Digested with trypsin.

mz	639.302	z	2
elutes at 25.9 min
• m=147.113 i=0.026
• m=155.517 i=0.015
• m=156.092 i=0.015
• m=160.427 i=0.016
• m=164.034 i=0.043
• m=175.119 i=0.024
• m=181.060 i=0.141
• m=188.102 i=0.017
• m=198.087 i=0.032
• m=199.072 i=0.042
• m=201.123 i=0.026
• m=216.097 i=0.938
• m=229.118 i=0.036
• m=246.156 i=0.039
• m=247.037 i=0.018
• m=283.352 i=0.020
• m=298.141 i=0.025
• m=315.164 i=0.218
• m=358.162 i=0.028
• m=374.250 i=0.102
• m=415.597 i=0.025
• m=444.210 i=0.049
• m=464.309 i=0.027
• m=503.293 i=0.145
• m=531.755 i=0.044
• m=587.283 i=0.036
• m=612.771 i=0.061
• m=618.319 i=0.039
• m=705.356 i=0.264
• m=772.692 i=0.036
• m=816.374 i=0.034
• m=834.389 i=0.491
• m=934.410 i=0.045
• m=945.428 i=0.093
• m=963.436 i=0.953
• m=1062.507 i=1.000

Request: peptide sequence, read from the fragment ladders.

The precursor ion (m/z 639.302, charge 2+) has a neutral mass of 1276.589 Da.

y series | from C-terminus | start H2O + H+ (19.018):
y1 147.113: +128.095 = K
y3 374.250: +227.137 = tentatively A + R, or L/I + N, or Q + V, order unknown
y4 503.293: +129.043 = E
y5 618.319: +115.026 = D
y6 705.356: +87.037 = S
y7 834.389: +129.033 = E
y8 963.436: +129.047 = E
y9 1062.507: +99.071 = V
Gap between the last y ion and the whole peptide (MH+): 215.09 = tentatively N + T, or Q + S, order unknown

b series, N-terminal residue first, counted from a proton (1.007):
b2 216.097: +215.090 = tentatively N + T, or Q + S, order unknown
b3 315.164: +99.067 = V
b4 444.210: +129.046 = E

Putting the steps together: [gap 215.090]VEESDE[gap 227.137]K. This is not a full sequence.

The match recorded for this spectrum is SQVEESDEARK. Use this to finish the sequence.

SQ accounts for the 215.090 gap (calc. 215.091).
AR accounts for the 227.137 gap (calc. 227.138).
Whole peptide: calculated 1276.590 Da, measured 1276.589.

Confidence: near certain, 99%
What each peak is: y9 = 1062.51; y8 = 963.44; b2 = 216.10; y7 = 834.39; y6 = 705.36; b3 = 315.16; y4 = 503.29; y3 = 374.25; y8-H2O = 945.43; b4 = 444.21; y9++ = 531.76; b2-NH3 = 199.07; y5 = 618.32; int(VE) = 229.12; y7-H2O = 816.37; b2-H2O = 198.09; int(VEE) = 358.16; y1 = 147.11; int(VE-CO) = 201.12; b3-NH3 = 298.14; a2 = 188.10